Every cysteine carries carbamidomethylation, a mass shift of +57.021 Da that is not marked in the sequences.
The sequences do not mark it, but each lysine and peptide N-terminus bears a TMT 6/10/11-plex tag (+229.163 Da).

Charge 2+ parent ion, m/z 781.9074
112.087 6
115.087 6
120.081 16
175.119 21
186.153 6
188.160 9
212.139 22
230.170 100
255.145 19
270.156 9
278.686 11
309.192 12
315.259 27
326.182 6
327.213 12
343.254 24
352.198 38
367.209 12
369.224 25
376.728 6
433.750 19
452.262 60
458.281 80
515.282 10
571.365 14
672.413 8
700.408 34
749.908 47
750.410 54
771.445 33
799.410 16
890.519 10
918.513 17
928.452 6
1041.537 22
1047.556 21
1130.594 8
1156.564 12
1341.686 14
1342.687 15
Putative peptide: IDLEAFEM[Oxidation]PPR (high)
Formula: C67[13C]4H112N15[15N]O21S; Calculated mass: 1561.8013 Da; Error: -0.7 ppm; Share of listed intensity explained: 81%; Cleavages seen: 9 of 10
Annotation: 175.119 (y1 +R); 369.224 (y3 +PP); 343.254 (b1 +I); 458.281 (b2 +D); 571.365 (b3 +L); 700.408 (b4 +E); 771.445 (b5 +A); 918.513 (b6 +F); 1047.556 (b7 +E); 255.145 (y2-NH3); 352.198 (y3-NH3); 452.262 (y4-CH4SO); 799.410 (y7-CH4SO); 928.452 (y8-CH4SO); 1041.537 (y9-CH4SO); 1156.564 (y10-CH4SO); 1130.594 (b8-CH4SO); 315.259 (a1); 672.413 (a4); 890.519 (a6); 749.908 (precursor-CH4SO++); 112.087 (imm. R-NH3); 120.081 (imm. F); 230.170 (whole tag); 750.410 (precursor-CH4SO++ isotope)

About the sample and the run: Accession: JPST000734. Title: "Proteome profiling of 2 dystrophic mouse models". The sample was prepared from Mus musculus. Sample conditions: strain: C57BL/6 background; material: tibialis anterior muscle; health: mixed: healthy and Duchenne muscular dystrophy models; time: 80 weeks of age; multiplexed genotypes: wild type, mdx, mdx52 (3 mice each); fraction: IEF fraction 24. Enzyme: trypsin. Fragmentation was carried out by HCD, with Q Exactive as the instrument.